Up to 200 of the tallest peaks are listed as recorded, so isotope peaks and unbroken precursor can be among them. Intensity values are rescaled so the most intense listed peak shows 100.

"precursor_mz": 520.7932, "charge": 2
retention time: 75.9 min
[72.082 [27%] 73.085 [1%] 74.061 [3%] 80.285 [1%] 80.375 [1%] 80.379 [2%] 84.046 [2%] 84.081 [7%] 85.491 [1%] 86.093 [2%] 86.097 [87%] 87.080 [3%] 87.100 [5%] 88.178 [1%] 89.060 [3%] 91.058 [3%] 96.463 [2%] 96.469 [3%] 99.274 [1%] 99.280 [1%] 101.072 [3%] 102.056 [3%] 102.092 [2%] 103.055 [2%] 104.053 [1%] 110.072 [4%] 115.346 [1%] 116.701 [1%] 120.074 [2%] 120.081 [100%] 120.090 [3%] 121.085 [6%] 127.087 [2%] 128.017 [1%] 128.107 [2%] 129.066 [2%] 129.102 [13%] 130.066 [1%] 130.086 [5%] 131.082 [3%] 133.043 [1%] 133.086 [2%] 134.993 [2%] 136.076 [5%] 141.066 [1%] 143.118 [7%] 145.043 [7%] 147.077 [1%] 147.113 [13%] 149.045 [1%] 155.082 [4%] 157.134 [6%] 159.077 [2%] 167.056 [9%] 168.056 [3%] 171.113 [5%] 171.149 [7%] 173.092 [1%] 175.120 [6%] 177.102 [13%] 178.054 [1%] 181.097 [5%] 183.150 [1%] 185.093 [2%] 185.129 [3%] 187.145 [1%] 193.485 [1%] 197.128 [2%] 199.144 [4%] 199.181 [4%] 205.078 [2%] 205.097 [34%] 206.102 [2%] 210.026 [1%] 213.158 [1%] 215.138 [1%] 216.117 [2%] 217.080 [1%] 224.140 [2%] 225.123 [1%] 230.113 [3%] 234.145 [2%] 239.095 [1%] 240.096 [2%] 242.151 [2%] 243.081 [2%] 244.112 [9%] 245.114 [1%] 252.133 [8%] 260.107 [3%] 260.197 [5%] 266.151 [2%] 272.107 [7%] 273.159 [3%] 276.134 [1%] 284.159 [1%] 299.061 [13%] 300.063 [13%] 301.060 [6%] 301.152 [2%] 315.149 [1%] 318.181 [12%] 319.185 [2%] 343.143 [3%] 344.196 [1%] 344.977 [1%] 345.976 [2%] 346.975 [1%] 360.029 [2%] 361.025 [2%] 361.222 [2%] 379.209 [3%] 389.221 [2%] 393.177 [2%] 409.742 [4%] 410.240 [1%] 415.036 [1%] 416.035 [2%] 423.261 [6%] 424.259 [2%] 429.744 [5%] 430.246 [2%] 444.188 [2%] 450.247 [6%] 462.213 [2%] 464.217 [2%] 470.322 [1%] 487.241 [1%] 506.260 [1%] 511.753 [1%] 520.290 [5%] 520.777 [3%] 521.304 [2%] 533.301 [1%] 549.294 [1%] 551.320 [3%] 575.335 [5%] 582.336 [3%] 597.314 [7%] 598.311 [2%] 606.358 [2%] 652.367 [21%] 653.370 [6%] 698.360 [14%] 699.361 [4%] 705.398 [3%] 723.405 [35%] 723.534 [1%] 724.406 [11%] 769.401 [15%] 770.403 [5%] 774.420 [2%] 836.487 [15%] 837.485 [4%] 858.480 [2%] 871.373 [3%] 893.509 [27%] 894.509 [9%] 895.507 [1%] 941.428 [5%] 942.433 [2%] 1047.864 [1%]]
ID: FGLATQYLK, probability 99%
Mods: none
Elemental formula: C50H77N11O13
Matched intensity: 58%
Bond coverage: 8 of 8
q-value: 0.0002
Organism: Pristionchus pacificus
Order taken from the database: none
Peak labels: 74.061 (immonium T), 84.046 (immonium Q-NH3), 84.081 (immonium K-NH3), 86.097 (immonium L/I), 87.100 (immonium L/I iso1), 101.072 (immonium Q), 120.081 (immonium F), 121.085 (immonium F iso1), 129.102 (y(1)-H2O), 130.086 (y(1)-NH3), 136.076 (immonium Y), 143.118 (internal GL-CO), 147.113 (y(1)), 155.082 (internal AT-H2O), 157.134 (internal LA-CO), 171.113 (internal GL), 173.092 (internal AT), 177.102 (a(2)), 185.129 (internal LA), 205.097 (b(2)), 206.102 (b(2) iso1), 230.113 (internal TQ), 242.151 (internal GLA), 260.197 (y(2)), 301.152 (internal ATQ), 318.181 (b(3)), 319.185 (b(3) iso1), 361.222 (a(4)), 389.221 (b(4)), 393.177 (internal TQY), 409.742 (y(7)-H2O++), 410.240 (y(7)-H2O++ iso1), 423.261 (y(3)), 464.217 (internal ATQY), 506.260 (internal TQYL), 551.320 (y(4)), 652.367 (y(5)), 653.370 (y(5) iso1), 705.398 (y(6)-H2O), 723.405 (y(6)), 724.406 (y(6) iso1), 836.487 (y(7)), 837.485 (y(7) iso1), 893.509 (y(8)), 894.509 (y(8) iso1), 895.507 (y(8) iso2)

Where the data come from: Species listed for the study: Caenorhabditis briggsae and Pristionchus pacificus. Peptides were produced with trypsin as the protease. Precursors were fragmented using HCD; instrument: Q Exactive Plus.